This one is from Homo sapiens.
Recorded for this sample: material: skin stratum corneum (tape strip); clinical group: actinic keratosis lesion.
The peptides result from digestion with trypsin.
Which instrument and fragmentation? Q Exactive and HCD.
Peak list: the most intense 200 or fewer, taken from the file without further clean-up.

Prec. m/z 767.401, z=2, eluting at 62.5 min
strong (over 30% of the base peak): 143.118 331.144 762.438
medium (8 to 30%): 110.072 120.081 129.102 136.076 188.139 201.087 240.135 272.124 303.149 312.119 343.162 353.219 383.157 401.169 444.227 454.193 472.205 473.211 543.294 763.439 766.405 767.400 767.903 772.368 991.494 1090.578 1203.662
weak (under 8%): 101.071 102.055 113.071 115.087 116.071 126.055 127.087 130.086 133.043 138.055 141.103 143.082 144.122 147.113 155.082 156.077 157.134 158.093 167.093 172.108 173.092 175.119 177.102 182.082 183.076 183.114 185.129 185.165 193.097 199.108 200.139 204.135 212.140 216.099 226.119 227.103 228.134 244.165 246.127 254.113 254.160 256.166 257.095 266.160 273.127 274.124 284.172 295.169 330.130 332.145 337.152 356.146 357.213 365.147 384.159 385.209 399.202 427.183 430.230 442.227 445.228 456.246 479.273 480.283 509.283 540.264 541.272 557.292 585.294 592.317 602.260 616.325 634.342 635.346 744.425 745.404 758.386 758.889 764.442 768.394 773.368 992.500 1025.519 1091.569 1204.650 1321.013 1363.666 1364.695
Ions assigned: 147.113 y1 | 284.172 y2 | 509.283 y4 | 762.438 y6 | 1090.578 y9 | 1203.662 y10 | 331.144 b2 | 444.227 b3 | 543.294 b4 | 772.368 b6 | 1025.519 b8 | 129.102 y1-H2O | 130.086 y1-NH3 | 266.160 y2-H2O | 745.404 y6-NH3 | 430.230 y7-H2O 2+ | 143.118 a1 | 303.149 a2 | 758.889 p-NH3 2+ | 767.400 p 2+ | 226.119 int(PQ) | 246.127 int(C[+57.0215]L-CO) | 254.160 int(PR) | 274.124 int(C[+57.0215]L) | 442.227 int(LVND) | 479.273 int(PRPQ) | 101.071 imm(Q) | 110.072 imm(H) | 133.043 imm(C(cam)) | 144.122 a1 isotope | 332.145 b2 isotope | 445.228 b3 isotope | 763.439 y6 isotope | 764.442 y6 2nd isotope | 767.903 p 2+ isotope | 773.368 b6 isotope
Sequence: [+57.0215]-IC[+57.0215]LVNDPRPQHK (probable)
Elemental formula: C65H108N22O19S | Monoisotopic mass: 1532.7882 Da | Share of listed intensity explained: 55% | Cleavages seen: 7 of 11 | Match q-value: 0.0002 | Neutral mass: 1532.787 Da | Stretches of unproven order: I1-C2, N5-D6, P7-R8, P9-Q10